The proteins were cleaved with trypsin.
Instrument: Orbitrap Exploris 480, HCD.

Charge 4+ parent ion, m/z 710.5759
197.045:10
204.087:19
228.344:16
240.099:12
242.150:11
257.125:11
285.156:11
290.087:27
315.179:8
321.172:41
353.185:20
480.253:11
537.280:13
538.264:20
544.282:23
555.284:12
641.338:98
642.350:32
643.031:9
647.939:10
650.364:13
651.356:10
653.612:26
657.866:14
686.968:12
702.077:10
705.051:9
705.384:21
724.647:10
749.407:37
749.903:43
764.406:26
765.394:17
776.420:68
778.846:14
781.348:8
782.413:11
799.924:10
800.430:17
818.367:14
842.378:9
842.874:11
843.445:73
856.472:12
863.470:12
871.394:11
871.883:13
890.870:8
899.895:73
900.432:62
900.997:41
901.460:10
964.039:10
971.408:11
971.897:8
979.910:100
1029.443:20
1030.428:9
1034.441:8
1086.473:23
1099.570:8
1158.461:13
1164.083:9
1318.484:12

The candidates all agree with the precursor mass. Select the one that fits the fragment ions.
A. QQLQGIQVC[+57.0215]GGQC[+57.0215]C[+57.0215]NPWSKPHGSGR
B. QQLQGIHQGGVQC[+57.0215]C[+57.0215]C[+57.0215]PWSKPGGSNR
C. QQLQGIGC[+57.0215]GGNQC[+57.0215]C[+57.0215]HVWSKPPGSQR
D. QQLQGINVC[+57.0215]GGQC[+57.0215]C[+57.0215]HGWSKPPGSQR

Choice D, QQLQGINVC[+57.0215]GGQC[+57.0215]C[+57.0215]HGWSKPPGSQR. Matched b and y ion counts: 5 for A, 5 for B, 9 for C and 18 for D.

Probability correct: 0.99
Ions assigned:
- b2-NH3, 240.099
- internal QL, 242.150
- b2, 257.125
- internal GIN, 285.156
- y6++, 321.172
- b3-NH3, 353.185
- b4-H2O, 480.253
- b5-H2O, 537.280
- b5-NH3, 538.264
- y5, 544.282
- b5, 555.284
- y6, 641.338
- b6-H2O, 650.364
- b6-NH3, 651.356
- y17+++, 653.612
- y19+++, 724.647
- b7-H2O, 764.406
- b7-NH3, 765.394
- y13++, 778.846
- y21+++, 781.348
- b7, 782.413
- y14++, 842.874
- y8, 856.472
- b8-H2O, 863.470
- y15++, 871.394
- b16-NH3++, 890.870
- y16++, 899.895
- y17-NH3++, 971.408
- y17++, 979.910
- y18++, 1029.443
- y19++, 1086.473
- y10, 1099.570